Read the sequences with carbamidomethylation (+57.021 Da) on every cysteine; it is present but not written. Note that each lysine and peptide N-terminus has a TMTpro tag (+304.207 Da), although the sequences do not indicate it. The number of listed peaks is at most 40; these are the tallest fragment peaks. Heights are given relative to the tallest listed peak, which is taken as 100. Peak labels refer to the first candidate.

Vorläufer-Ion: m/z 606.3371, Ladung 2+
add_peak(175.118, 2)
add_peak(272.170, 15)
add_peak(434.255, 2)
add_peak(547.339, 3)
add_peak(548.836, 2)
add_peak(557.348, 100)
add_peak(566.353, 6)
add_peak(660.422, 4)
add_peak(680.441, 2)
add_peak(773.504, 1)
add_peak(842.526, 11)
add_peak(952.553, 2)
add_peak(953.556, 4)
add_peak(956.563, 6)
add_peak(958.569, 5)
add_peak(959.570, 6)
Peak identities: 175.118 [y1], 272.170 [y2], 434.255 [b1], 547.339 [b2], 660.422 [b3], 773.504 [b4], 680.441 [y6-H3PO4], 842.526 [b5-H3PO4], 557.348 [parent-H3PO4²⁺]
Candidate: ELILS[+79.9663]PR (confident, 99%)
Mods: phosphorylation on S5
Molecular formula: C45[13C]7H92N11[15N]2O17P
Calculated mass: 1210.6647 Da
Precursor error: -4.2 ppm
Intensity explained: 82%
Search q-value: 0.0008

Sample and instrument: Experimental condition: fraction: 6. Cleavage enzyme: trypsin. Fragment ions were generated by HCD.